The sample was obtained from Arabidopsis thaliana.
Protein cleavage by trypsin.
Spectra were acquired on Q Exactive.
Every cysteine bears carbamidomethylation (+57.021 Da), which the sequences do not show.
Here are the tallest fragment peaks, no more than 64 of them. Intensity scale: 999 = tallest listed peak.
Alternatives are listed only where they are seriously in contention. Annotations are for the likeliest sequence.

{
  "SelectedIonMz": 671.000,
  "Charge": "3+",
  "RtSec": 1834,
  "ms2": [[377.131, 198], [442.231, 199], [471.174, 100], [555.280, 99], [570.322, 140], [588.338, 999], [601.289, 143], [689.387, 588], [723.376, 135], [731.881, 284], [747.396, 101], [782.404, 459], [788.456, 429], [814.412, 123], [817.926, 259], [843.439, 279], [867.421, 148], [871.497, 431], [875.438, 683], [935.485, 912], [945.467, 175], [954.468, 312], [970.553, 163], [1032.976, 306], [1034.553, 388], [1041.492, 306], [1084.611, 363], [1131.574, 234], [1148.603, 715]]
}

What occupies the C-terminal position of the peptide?
K, that is, lysine.

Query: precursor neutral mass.
The expression (m/z − 1.00728) × 3 evaluates to 2009.978 Da.

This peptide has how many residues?
Peptide length = 18 residues.

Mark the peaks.
588.338 [y5]; 689.387 [y6 +T]; 788.456 [y7 +V]; 935.485 [y8 +M(ox)]; 1034.553 [y9 +V]; 1148.603 [y10 +N]; 731.881 [y13^2+ +SNL]; 782.404 [y14^2+ +T]; 817.926 [y15^2+ +A]; 875.438 [y16^2+ +D]; 570.322 [y5-18]; 970.553 [y9-64]; 1131.574 [y10-17]; 723.376 [y13-17^2+]; 843.439 [y16-64^2+]; 442.231 [int(PTDK)]

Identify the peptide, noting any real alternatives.
NFDATSNLNVM(ox)VTPTDKK
Chance of being right: 99%
Could also be: none

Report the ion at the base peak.
Peak m/z 588.338 -> y5: the last 5 residues (PTDKK), charge 1+.

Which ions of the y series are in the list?
y5, y6, y7, y8, y9, y10, y13, y14, y15 and y16.